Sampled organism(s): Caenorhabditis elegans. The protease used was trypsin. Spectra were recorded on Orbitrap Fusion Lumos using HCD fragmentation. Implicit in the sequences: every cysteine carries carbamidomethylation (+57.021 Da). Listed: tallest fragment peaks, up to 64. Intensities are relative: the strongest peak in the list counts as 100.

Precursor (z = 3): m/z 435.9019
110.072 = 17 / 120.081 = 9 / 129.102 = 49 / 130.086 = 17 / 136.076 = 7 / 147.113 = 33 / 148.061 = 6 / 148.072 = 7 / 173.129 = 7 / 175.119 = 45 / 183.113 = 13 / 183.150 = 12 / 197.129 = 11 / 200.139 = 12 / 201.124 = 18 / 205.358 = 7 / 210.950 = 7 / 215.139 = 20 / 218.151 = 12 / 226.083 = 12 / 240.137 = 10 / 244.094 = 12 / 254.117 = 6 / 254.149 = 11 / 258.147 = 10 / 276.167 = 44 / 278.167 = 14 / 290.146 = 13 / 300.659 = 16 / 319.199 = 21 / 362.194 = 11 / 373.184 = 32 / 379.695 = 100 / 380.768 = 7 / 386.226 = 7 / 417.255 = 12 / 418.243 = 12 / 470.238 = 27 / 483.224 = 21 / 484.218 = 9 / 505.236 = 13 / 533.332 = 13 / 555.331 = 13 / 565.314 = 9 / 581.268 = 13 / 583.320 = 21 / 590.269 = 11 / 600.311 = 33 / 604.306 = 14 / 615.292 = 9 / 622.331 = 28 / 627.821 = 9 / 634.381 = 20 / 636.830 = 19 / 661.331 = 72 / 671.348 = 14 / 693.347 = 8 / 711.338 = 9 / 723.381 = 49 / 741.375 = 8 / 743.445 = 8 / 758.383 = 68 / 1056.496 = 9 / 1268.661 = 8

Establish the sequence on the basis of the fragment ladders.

Converting the precursor at m/z 435.9019 (3+) to neutral mass gives 1304.684 Da.

Beginning at water plus a proton (19.018), read the y ions from the C-terminus:
y1 175.119: +156.101 = R
y2 290.146: +115.027 = D
y3 418.243: +128.097 = K
y4 565.314: +147.071 = F
y5 622.331: +57.017 = G
y6 723.381: +101.050 = T
Delta (MH+ - last y): 582.31 = residues left unassigned

b ions in order from the N-terminus, measured from a proton (1.007):
b? 373.184: +372.177 = possibly W + W
b? 470.238: +97.054 = P
b? 583.320: +113.082 = L/I

These singly charged ions give only part of the sequence: [gap 372.177]PLTGFKDR. Mass does not tell L from I, so L stands for either.

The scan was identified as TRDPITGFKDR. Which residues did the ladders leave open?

The gap of 372.177 is TRD, calculated 372.176.
Its calculated mass is 1304.684 Da, and the precursor gives 1304.684.

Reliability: 0.99
Ion assignments:
120.08 → Imm-F
175.12 → y(1)
290.15 → y(2)
362.19 → y(6)^2+
373.18 → b(3)
418.24 → y(3)
470.24 → b(4)
555.33 → a(5)
565.31 → y(4)
583.32 → b(5)
622.33 → y(5)
723.38 → y(6)